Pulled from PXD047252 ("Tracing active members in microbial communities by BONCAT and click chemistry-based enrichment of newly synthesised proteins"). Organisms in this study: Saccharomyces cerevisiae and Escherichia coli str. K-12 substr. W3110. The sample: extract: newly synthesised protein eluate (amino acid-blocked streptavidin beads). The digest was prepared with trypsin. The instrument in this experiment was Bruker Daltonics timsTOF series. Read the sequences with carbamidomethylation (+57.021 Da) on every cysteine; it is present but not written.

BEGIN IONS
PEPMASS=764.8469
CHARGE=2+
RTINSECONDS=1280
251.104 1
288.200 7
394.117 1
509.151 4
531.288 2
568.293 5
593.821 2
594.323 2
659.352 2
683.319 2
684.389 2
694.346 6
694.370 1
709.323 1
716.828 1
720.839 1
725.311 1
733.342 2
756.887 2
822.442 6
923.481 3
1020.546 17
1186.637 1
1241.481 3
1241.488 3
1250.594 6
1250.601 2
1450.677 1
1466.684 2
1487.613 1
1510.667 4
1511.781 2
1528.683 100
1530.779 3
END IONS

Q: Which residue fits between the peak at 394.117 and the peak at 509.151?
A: Gap: 115.034 | Match: aspartate (D) | Residue mass: 115.027

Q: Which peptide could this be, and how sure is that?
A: YDDDPTKYQDLR
Probability correct: 0.99

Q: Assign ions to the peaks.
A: 288.200 -> y2, 531.288 -> y4, 694.346 -> y5, 822.442 -> y6, 923.481 -> y7, 1020.546 -> y8, 568.293 -> y9^2+, 1250.601 -> y10, 683.319 -> y11^2+, 394.117 -> b3, 509.151 -> b4, 1241.488 -> b10, 251.104 -> a2, 1528.683 -> precursor

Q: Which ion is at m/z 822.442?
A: mz=822.442; ion=y6; description=the last 6 residues (KYQDLR), charge 1+

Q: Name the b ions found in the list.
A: b3, b4 and b10.

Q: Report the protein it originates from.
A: L-cystine-binding protein TcyJ (tcyJ, P0AEM9, Escherichia coli), residues 176 to 187.

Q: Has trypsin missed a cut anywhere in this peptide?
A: 1, located after K7.